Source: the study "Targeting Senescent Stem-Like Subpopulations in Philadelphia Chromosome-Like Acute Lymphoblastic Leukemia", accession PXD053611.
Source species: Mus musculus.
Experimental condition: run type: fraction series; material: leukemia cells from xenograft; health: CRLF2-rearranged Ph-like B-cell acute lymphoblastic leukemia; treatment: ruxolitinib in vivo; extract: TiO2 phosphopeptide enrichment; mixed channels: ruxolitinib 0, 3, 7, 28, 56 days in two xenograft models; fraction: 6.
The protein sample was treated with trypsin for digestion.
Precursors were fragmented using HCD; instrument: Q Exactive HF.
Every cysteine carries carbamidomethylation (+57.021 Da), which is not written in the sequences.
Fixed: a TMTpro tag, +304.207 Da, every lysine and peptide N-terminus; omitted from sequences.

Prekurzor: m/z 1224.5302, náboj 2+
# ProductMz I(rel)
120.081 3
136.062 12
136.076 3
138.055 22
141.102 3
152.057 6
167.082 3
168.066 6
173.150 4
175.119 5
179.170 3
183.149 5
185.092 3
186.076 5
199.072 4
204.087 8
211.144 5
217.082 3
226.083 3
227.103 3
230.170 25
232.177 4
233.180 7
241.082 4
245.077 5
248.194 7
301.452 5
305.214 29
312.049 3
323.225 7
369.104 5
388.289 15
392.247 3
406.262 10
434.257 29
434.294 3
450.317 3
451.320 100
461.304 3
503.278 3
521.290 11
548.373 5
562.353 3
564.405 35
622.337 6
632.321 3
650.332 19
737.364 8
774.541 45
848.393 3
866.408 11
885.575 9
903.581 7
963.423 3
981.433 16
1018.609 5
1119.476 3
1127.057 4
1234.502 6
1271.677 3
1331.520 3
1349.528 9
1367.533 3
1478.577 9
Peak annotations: y1 +K 451.32, y2 +I 564.41, y4 +PL 774.54, y5 +E 903.58, y6 +D 1018.61, b1 +E 434.26, b2 +S 521.29, b3 +E 650.33, b4 +S 737.36, b5 +E 866.41, b6 +D 981.43, y1-NH3 434.29, y5-H2O 885.58, b2-H2O 503.28, b3-H2O 632.32, b5-H2O 848.39, b6-H2O 963.42, a1 406.26, a3 622.34, int PL-CO 183.15, int SE-H2O 199.07, int PL 211.14, int SE 217.08, int EP 227.10, int ED 245.08, cleaved tag 305.21
Proposed peptide: ESESEDS[+79.9663]S[+79.9663]DDEPLIK
Match confidence: firm, 99%
Modified residues: phosphorylation on S7 and phosphorylation on S8
Intensity explained: 63%
Backbone bonds with an ion: 11 of 14
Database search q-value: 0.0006
Residues whose order the peaks leave open: S7-D9, P12-L13